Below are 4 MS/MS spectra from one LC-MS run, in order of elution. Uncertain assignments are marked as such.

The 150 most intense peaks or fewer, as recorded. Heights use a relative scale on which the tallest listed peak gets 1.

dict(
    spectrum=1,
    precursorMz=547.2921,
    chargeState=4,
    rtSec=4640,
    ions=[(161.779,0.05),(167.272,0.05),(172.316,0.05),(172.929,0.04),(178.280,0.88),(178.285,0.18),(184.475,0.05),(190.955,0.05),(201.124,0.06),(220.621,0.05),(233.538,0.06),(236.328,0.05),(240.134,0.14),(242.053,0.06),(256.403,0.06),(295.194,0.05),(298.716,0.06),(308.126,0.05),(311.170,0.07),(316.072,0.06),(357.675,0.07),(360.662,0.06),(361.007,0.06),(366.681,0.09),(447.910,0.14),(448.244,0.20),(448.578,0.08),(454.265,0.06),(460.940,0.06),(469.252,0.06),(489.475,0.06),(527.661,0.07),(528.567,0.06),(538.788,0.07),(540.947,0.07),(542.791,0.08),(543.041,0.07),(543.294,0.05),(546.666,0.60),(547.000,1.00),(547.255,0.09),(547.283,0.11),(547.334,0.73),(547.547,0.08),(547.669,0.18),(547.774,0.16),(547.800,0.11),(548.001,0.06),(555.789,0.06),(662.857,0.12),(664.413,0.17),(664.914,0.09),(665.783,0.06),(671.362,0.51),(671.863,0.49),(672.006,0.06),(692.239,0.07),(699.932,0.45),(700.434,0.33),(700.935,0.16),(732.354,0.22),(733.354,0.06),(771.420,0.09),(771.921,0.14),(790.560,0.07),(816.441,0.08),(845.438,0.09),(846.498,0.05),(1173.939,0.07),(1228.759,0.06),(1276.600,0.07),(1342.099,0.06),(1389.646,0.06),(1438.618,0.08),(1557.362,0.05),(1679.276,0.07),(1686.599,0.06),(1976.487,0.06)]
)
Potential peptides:
1. RPMLM[Oxidation]SLPSILDAYIGHQK (confidence 0.60)
2. RPM[Oxidation]LMSLPSILDAYIGHQK (confidence 0.25)
Peak assignments under the best match: 469.252 y(4) | 816.441 y(7) +AYI | 671.362 y(12)^2 | 447.910 y(12)^3 | 771.420 y(14)^2 +SL | 732.354 b(6) | 366.681 b(6)^2 | 845.438 b(7) +L | 357.675 b(6)-H2O^2 | 542.791 parent-H2O^4 | 543.041 parent-NH3^4 | 448.244 y(12)^3 iso1 | 448.578 y(12)^3 iso2 | 543.294 parent-NH3^4 iso1 | 671.863 y(12)^2 iso1 | 733.354 b(6) iso1 | 771.921 y(14)^2 iso1

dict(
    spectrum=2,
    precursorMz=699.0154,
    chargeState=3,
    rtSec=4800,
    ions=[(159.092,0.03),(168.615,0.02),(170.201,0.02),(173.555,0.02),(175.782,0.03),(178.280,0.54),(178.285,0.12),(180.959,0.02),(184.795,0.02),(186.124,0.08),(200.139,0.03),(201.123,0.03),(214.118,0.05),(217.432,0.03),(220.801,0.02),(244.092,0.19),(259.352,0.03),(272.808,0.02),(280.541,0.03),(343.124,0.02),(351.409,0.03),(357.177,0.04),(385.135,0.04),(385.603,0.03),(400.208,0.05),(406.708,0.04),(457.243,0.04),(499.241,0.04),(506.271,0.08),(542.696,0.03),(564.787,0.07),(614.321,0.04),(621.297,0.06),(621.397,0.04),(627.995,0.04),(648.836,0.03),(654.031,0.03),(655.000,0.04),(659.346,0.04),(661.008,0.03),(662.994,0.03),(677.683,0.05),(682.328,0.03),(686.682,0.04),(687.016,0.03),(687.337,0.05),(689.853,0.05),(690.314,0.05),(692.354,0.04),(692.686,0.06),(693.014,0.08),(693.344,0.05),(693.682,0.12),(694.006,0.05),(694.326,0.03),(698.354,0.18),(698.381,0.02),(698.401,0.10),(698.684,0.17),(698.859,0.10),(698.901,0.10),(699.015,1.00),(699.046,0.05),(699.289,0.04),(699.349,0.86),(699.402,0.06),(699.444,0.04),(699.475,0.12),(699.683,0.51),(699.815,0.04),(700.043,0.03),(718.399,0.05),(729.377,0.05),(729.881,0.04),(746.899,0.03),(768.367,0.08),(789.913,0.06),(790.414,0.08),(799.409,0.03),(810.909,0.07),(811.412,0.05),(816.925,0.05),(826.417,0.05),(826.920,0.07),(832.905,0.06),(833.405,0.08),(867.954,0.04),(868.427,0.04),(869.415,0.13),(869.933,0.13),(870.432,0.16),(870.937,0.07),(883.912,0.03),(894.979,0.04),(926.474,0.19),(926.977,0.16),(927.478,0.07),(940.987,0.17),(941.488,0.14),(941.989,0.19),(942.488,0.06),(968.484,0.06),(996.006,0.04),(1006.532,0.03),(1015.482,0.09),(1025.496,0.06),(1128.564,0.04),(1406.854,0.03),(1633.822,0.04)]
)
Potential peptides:
1. DQLSAFHYHM[Oxidation]LDFLLTK (confidence 0.90)
Monoisotopic mass: 2094.0244 Da | Explained intensity: 34%
Peak assignments: 621.397 y(5) | 648.836 y(10)^2 | 826.417 y(13)^2 +AFH | 869.933 y(14)^2 +S | 926.474 y(15)^2 +L | 244.092 b(2) +DQ | 357.177 b(3) +L | 1633.822 y(13)-H2O | 677.683 parent-CH4SO^3 | 699.015 parent^3 | 699.349 parent^3 iso1 | 826.920 y(13)^2 iso1 | 870.432 y(14)^2 iso1 | 870.937 y(14)^2 iso2 | 926.977 y(15)^2 iso1 | 927.478 y(15)^2 iso2

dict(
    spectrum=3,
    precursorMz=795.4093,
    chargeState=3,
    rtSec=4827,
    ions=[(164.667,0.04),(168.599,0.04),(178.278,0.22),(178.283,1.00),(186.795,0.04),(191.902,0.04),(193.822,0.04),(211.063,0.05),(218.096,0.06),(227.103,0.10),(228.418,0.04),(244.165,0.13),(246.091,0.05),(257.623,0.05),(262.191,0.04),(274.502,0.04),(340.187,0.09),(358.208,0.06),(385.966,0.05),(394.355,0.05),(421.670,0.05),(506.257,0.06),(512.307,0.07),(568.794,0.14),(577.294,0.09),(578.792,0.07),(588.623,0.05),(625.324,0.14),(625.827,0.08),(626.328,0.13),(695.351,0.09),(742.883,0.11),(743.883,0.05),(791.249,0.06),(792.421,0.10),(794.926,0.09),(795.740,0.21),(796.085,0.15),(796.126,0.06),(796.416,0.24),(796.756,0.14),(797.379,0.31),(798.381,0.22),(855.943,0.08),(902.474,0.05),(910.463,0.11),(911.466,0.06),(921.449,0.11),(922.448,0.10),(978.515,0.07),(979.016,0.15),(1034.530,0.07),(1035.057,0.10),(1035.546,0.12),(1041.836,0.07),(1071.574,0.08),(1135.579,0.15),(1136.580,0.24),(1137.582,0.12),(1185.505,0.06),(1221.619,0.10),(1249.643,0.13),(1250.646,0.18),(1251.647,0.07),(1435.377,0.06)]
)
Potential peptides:
1. RFDYLPEITPELLGYAGSAGSK (confidence 0.90)
Monoisotopic mass: 2383.2060 Da | Explained intensity: 28%
Peak assignments: 506.257 y(6) | 577.294 y(7) +A | 797.379 y(9) +GY | 910.463 y(10) +L | 1249.643 y(13) +PEL | 625.324 y(13)^2 | 695.351 b(5) | 921.449 b(7) +PE | 1034.530 b(8) +I | 1135.579 b(9) +T | 340.187 LPE internal | 625.827 y(13)^2 iso1 | 798.381 y(9) iso1 | 911.466 y(10) iso1 | 922.448 b(7) iso1 | 1250.646 y(13) iso1 | 1251.647 y(13) iso2

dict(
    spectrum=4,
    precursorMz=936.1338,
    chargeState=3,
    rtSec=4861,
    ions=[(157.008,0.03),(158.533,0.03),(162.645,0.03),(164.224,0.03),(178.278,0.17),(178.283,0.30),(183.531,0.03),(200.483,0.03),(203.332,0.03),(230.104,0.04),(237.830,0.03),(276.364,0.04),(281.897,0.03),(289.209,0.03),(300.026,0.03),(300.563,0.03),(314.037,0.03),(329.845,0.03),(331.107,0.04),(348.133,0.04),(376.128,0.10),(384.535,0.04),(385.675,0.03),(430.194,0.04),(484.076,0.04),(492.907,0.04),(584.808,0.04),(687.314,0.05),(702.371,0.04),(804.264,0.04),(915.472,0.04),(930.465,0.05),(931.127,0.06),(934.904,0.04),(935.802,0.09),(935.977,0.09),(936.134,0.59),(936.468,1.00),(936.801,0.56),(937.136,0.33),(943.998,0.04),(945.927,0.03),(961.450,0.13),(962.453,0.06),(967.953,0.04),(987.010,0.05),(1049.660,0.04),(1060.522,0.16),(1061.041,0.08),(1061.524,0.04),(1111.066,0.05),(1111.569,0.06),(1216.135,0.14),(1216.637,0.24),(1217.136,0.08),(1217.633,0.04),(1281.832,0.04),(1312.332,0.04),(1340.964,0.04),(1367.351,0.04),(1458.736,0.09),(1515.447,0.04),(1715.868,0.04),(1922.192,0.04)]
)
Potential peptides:
1. M[+15.9949]GGNPLTFSGLTGVGDLIVTC[+71.0371]TSVHSR (confidence 0.90)
Peak assignments: 961.450 y(8) | 1060.522 y(9) +V | 1458.736 y(13) | 1715.868 y(16) +TGV | 987.010 y(19)^2 +SGL | 1111.066 y(21)^2 +TF | 1216.135 y(23)^2 +PL | 376.128 b(4) | 687.314 b(7) +PLT | 348.133 a(4) | 930.465 parent-NH3^3 | 936.134 parent^3 | 936.468 parent^3 iso1 | 936.801 parent^3 iso2 | 937.136 parent^3 iso3 | 962.453 y(8) iso1 | 1061.524 y(9) iso1 | 1111.569 y(21)^2 iso1 | 1216.637 y(23)^2 iso1 | 1217.136 y(23)^2 iso2 | 1217.633 y(23)^2 iso3

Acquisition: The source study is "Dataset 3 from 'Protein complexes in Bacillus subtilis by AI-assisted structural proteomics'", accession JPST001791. The specimen is from Bacillus subtilis subsp. subtilis str. 168. In-cell crosslinking mass spectrometry with the cleavable crosslinker DSSO was used to map protein-protein interactions in Bacillus subtilis. For this dataset the soluble proteome of crosslinked cells was separated by protein size exclusion chromatography into pools, each digested, with crosslinked peptides enriched and fractionated by cation exchange and peptide size exclusion chromatography before LC-MS; results were used to validate AlphaFold-Multimer models. Experimental condition: strain: 168; material: cells, soluble proteome; treatment: in-cell crosslinking with DSSO; extract: crosslinked peptides enriched by cation exchange and size exclusion chromatography. Protein cleavage by trypsin. Acquisition was done on Orbitrap Fusion Lumos.